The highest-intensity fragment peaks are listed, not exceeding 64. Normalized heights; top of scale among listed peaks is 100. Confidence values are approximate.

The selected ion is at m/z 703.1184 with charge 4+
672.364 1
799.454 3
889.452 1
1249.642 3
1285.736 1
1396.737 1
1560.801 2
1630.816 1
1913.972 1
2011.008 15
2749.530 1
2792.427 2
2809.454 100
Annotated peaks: 1249.64 (y(9)); 1913.97 (y(14)); 2011.01 (y(15) +P); 799.45 (b(7)); 1560.80 (b(13)); 2809.45 (precursor)
Sequences that fit:
- RNGMVLKPHFHKDWQRRVATWF	0.60
Measured neutral mass: 2808.444 Da

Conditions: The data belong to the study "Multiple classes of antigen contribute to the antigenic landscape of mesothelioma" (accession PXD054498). Sample from Homo sapiens. The sample: material: pleural effusion cells; clinical group: epithelioid malignant pleural mesothelioma; extract: HLA class I peptides (W6/32 immunoprecipitation). Protease treatment was omitted before the peptides were measured. What were the spectra measured on? Bruker Daltonics timsTOF series.